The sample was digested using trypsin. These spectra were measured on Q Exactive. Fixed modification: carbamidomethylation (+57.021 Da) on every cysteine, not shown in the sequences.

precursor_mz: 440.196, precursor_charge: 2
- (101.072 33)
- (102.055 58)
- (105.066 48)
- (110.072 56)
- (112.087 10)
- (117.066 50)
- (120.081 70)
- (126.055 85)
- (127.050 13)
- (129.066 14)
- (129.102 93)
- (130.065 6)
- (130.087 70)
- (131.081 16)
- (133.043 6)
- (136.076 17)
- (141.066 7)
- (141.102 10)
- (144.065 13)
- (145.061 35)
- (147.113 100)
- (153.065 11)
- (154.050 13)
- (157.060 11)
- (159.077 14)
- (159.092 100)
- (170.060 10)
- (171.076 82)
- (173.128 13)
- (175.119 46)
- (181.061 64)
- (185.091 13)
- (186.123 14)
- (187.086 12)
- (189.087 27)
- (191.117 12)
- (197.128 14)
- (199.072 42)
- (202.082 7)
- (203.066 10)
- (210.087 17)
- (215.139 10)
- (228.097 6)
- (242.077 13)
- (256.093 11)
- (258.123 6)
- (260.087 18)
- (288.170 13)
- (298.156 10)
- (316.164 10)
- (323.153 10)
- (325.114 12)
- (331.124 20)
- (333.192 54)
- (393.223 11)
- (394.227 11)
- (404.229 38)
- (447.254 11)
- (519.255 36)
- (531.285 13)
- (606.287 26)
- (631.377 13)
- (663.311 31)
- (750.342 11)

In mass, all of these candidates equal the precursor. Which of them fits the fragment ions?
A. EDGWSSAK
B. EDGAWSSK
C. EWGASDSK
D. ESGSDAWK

Answer D: ESGSDAWK. A count of matched b and y ions gives 2 for A, 2 for B, 2 for C and 7 for D.

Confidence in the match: 0.99
Fragment annotation: 147.11 y1, 333.19 y2, 404.23 y3, 519.26 y4, 606.29 y5, 663.31 y6, 750.34 y7, 129.10 y1-H2O, 130.09 y1-NH3, 316.16 y2-NH3, 323.15 y6-H2O 2+, 199.07 b2-H2O, 256.09 b3-H2O, 102.06 a1, 189.09 a2, 242.08 GSD-H2O internal, 260.09 GSD internal, 331.12 GSDA internal, 159.09 immonium W